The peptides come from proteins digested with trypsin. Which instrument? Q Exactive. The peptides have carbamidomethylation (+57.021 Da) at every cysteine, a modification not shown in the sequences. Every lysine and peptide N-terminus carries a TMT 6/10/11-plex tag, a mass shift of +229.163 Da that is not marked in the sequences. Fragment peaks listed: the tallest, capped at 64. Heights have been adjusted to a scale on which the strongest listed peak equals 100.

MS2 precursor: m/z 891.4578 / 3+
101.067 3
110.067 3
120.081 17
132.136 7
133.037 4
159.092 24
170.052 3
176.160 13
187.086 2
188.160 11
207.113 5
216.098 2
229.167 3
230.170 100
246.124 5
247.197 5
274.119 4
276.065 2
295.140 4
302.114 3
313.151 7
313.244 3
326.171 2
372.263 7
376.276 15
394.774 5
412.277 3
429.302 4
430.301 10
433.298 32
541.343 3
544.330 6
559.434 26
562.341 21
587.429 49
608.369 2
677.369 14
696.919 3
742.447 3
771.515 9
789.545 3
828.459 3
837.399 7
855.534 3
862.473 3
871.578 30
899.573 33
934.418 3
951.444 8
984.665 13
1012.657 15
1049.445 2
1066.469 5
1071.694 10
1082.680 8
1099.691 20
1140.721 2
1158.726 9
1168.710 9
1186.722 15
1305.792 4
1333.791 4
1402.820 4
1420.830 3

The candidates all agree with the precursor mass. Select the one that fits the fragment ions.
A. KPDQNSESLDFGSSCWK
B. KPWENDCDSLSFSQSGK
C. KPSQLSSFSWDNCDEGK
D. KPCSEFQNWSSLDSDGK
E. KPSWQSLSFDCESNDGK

C. Matched fragment ions of the b and y series: 2 for A, 4 for B, 15 for C, 3 for D and 5 for E.

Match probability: 99%
Peak annotations:
y1 376.276
y2 433.298
y3 562.341
y4 677.369
y5 837.399
y6 951.444
y7 1066.469
b1 587.429
b3 771.515
b4 899.573
b5 1012.657
b6 1099.691
b7 1186.722
b8 1333.791
b9 1420.830
y3-H2O 544.330
y6-NH3 934.418
y7-NH3 1049.445
b6-H2O 2+ 541.343
b7-H2O 1168.710
b9-H2O 1402.820
a1 559.434
a4 871.578
a5 984.665
a6 1071.694
a7 1158.726
a8 1305.792
internal-SQ 216.098
internal-SW-CO 246.124
internal-SW 274.119
internal-CD 276.065
internal-PSQ-H2O 295.140
internal-WD 302.114
internal-PSQ 313.151
immonium F 120.081
immonium W 159.092
tag ion 230.170